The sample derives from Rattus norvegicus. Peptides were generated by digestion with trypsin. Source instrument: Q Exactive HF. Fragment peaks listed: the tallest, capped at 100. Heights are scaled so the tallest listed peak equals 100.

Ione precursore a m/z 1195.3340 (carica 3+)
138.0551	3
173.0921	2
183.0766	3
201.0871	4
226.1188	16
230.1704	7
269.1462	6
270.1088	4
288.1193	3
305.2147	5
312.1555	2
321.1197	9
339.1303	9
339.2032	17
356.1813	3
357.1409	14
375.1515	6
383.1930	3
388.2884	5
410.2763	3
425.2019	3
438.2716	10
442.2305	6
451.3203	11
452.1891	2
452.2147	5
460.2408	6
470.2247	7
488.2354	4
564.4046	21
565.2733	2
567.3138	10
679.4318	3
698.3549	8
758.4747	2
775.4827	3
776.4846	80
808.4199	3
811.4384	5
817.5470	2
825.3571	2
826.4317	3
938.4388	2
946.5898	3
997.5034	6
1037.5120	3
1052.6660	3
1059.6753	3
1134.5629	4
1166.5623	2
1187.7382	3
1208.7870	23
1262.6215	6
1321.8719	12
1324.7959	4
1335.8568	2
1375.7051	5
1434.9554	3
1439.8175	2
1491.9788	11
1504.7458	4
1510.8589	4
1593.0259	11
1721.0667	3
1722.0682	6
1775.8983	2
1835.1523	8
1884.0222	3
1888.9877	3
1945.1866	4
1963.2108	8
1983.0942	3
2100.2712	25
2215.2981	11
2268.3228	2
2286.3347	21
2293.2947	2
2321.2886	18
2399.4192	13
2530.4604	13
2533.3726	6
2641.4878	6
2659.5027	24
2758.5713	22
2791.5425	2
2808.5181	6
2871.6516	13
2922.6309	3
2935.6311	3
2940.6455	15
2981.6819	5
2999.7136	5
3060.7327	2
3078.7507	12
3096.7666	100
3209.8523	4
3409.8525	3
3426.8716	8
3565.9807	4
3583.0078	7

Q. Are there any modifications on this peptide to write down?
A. Yes. On the peptide: a TMTpro tag on K23 and a TMTpro tag on K27.

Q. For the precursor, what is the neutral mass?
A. Subtract 1.00728 from the m/z and multiply the result by 3: 3582.980 Da.

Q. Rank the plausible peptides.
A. EASSLPQLVEMIADHQIETGLLK[TMTpro]PDLK[TMTpro] (99%)

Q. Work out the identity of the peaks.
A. {"173.0921": "a2", "183.0766": "b2-H2O", "201.0871": "b2", "226.1188": "internal PQ", "270.1088": "b3-H2O", "288.1193": "b3", "305.2147": "cleaved tag", "339.2032": "internal LPQ", "357.1409": "b4-H2O", "375.1515": "b4", "438.2716": "internal PQLV", "451.3203": "y1", "452.1891": "internal ADHQ", "460.2408": "a5", "470.2247": "b5-H2O", "488.2354": "b5", "564.4046": "y2", "567.3138": "internal PQLVE", "679.4318": "y3", "698.3549": "internal PQLVEM", "758.4747": "y4-H2O", "776.4846": "y4", "808.4199": "b8-H2O", "826.4317": "b8", "1037.5120": "b10-NH3", "1208.7870": "y5", "1321.8719": "y6", "1434.9554": "y7", "1491.9788": "y8", "1593.0259": "y9", "1722.0682": "y10", "1835.1523": "y11", "1945.1866": "y12-H2O", "1963.2108": "y12", "2100.2712": "y13", "2215.2981": "y14", "2268.3228": "y15-H2O", "2286.3347": "y15", "2399.4192": "y16", "2530.4604": "y17", "2641.4878": "y18-H2O", "2659.5027": "y18", "2758.5713": "y19", "2808.5181": "b23", "2871.6516": "y20", "2981.6819": "y21-H2O", "2999.7136": "y21", "3078.7507": "y22-H2O", "3096.7666": "y22", "3209.8523": "y23"}